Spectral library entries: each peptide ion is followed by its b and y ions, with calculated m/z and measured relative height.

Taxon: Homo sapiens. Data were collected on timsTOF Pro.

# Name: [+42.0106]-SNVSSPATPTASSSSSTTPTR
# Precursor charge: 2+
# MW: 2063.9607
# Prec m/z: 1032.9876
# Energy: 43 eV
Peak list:
517.225 999 (b(5)), 343.161 862 (b(3)), 786.363 839 (b(8)), 244.093 701 (b(2)), 1279.612 633 (y(13))
373.219 579 (y(3)), 749.379 549 (y(7)), 474.267 465 (y(4)), 923.443 465 (y(9)), 685.315 458 (b(7))
984.463 442 (b(10)), 430.193 412 (b(4)), 662.347 381 (y(6)), 575.315 336 (y(5)), 1380.660 305 (y(14))
614.278 214 (b(6)), 1010.475 214 (y(10)), 1081.512 160 (y(11)), 836.411 84 (y(8)), 1055.500 76 (b(11))
1182.560 76 (y(12)), 1548.750 76 (y(16)), 1635.782 76 (y(17))

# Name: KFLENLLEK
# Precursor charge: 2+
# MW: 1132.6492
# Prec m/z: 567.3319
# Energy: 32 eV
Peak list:
858.493 999 (y(7)), 502.324 912 (y(4)), 745.424 811 (b(6)), 858.508 767 (b(7)), 389.239 753 (y(3))
616.366 637 (y(5)), 745.409 608 (y(6)), 389.255 579 (b(3)), 1005.562 391 (y(8)), 518.297 290 (b(4))
987.551 145 (b(8))

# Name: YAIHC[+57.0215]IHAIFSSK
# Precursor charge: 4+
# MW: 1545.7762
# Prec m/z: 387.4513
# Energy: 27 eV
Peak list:
483.734 999 (b(8)++), 448.216 869 (b(7)++), 235.108 829 (b(2)), 581.329 749 (y(5)), 291.168 729 (y(5)++)
379.686 699 (b(6)++), 234.145 639 (y(2)), 321.177 569 (y(3)), 485.251 549 (b(4)), 656.845 539 (y(11)++)
652.366 529 (y(6)), 758.365 500 (b(6)), 645.281 400 (b(5)), 468.245 250 (y(4)), 789.425 100 (y(7))

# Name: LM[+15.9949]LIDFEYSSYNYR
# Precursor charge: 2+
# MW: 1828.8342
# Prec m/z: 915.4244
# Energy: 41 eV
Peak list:
878.433 999 (b(7)), 374.211 842 (b(3)), 261.127 620 (b(2)), 952.416 522 (y(7)), 702.321 509 (y(5))
487.295 477 (b(4)), 1228.527 418 (y(9)), 338.182 405 (y(2)), 602.322 359 (b(5)), 749.390 313 (b(6))
789.353 313 (y(6)), 452.225 300 (y(3)), 615.289 281 (y(4)), 1041.496 189 (b(8)), 1343.554 176 (y(10))
1081.458 137 (y(8)), 1456.638 85 (y(11))

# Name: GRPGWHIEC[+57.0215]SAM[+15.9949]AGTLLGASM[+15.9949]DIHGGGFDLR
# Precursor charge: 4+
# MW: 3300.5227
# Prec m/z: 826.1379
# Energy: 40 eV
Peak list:
346.175 999 (b(6)++), 664.341 843 (y(6)), 214.130 741 (b(2)), 763.835 718 (b(14)++), 467.238 702 (b(8)++)
724.833 702 (y(14)++), 916.952 640 (y(18)++), 429.714 617 (y(8)++), 814.359 570 (b(15)++), 955.954 546 (b(18)++)
952.470 523 (y(19)++), 699.806 515 (b(12)++), 721.363 453 (y(7)), 288.203 445 (y(2)), 888.441 429 (y(17)++)
486.257 382 (y(9)++), 804.426 382 (b(7)), 781.375 375 (y(15)++), 1319.602 367 (b(25)++), 554.283 343 (b(5))
735.324 320 (b(13)++), 858.422 242 (y(8)), 691.342 219 (b(6)), 1249.559 187 (y(24)++), 547.253 101 (b(9)++)
971.506 86 (y(9))

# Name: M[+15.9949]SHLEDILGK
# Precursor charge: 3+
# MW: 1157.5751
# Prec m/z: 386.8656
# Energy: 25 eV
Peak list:
317.218 999 (y(3)), 372.134 747 (b(3)), 729.287 625 (b(6)), 614.260 504 (b(5)), 204.134 448 (y(2))
924.515 401 (y(8)), 430.302 290 (y(4)), 674.372 252 (y(6)), 545.329 103 (y(5)), 787.456 93 (y(7))

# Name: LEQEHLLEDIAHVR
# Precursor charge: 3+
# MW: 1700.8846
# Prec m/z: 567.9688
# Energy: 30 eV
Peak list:
482.283 999 (y(4)), 411.246 640 (y(3)), 710.394 415 (y(6)), 595.367 372 (y(5)), 637.294 363 (b(5))
794.908 357 (y(13)++), 839.437 339 (y(7)), 952.521 260 (y(8)), 730.386 237 (y(12)++), 241.645 219 (y(4)++)
554.269 203 (b(9)++), 666.357 198 (y(11)++), 298.187 197 (y(5)++), 750.378 183 (b(6)), 274.187 168 (y(2))
243.134 162 (b(2)), 371.193 149 (b(3)), 420.222 126 (y(7)++), 319.151 114 (b(5)++), 355.701 108 (y(6)++)
1107.532 107 (b(9)), 610.812 87 (b(10)++), 206.127 84 (y(3)++), 496.756 76 (b(8)++), 601.836 76 (y(10)++)
992.505 71 (b(8)), 432.235 68 (b(7)++), 1065.605 68 (y(9)), 476.764 61 (y(8)++), 375.693 58 (b(6)++)
533.306 52 (y(9)++), 1331.707 50 (y(11)), 1220.616 49 (b(10)), 500.235 36 (b(4)), 764.394 35 (b(13)++)
863.462 25 (b(7)), 1202.664 12 (y(10)), 1291.653 12 (b(11))

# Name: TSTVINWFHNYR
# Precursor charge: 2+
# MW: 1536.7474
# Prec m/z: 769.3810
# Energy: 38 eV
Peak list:
736.353 999 (y(5)), 452.225 443 (y(3)), 589.284 359 (y(4)), 290.135 320 (b(3)), 616.330 305 (b(6))
1036.475 241 (y(7)), 1086.537 236 (b(9)), 389.203 226 (b(4)), 922.432 177 (y(6)), 1248.627 123 (y(9))
1149.559 98 (y(8)), 502.287 49 (b(5))

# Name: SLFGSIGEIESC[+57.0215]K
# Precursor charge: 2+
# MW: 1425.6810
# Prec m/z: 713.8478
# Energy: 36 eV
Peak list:
822.366 999 (y(7)), 523.218 751 (y(4)), 935.450 544 (y(8)), 307.143 449 (y(2)), 394.175 431 (y(3))
636.302 367 (y(5)), 765.345 360 (y(6)), 348.192 355 (b(3)), 662.351 349 (b(7)), 791.393 337 (b(8))
405.213 325 (b(4)), 1226.572 325 (y(11)), 1022.482 307 (y(9)), 492.245 296 (b(5)), 1120.552 242 (b(11))
1079.504 124 (y(10)), 605.329 77 (b(6))

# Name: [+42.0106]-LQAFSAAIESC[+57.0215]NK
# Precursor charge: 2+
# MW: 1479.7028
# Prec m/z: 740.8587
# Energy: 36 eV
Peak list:
1126.520 999 (y(10)), 355.198 710 (b(3)), 284.160 694 (b(2)), 637.261 603 (y(5)), 508.218 578 (y(4))
261.156 570 (y(2)), 502.266 512 (b(4)), 421.186 429 (y(3)), 844.456 421 (b(8)), 892.419 363 (y(8))
660.335 339 (b(6)), 821.382 322 (y(7)), 1197.557 272 (y(11)), 979.451 215 (y(9)), 750.345 206 (y(6))
731.372 107 (b(7)), 973.499 83 (b(9))